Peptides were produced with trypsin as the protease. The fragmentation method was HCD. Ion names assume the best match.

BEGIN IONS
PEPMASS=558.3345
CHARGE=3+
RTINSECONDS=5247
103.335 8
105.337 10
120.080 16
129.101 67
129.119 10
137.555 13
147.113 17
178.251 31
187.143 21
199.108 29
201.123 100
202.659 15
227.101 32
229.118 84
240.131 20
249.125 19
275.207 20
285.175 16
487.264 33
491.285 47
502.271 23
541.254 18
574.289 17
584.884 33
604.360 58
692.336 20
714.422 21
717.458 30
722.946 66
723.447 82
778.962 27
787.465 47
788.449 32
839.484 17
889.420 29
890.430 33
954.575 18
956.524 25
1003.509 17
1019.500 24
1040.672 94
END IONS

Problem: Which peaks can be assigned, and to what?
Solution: 201.123 is a2 | 1040.672 is y9 | 229.118 is b2 | 723.447 is y12(2+) isotope | 129.101 is y1-H2O | 722.946 is y12(2+) | 604.360 is y5 | 787.465 is y13(2+) | 491.285 is y4 | 584.884 is y10(2+) | 717.458 is y6 | 778.962 is y13-NH3(2+) | 714.422 is y12-NH3(2+) | 275.207 is y2 | 147.113 is y1 | 120.080 is Imm-F

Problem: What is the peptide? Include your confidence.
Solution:
1. VEFEKPLLLLSEKK [firm]

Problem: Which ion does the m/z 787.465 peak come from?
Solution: m/z 787.465 is assigned as y13(2+), that is, the last 13 residues (EFEKPLLLLSEKK), charge 2+.

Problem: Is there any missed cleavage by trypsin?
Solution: The peptide has 1, after K13.

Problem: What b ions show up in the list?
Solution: b2.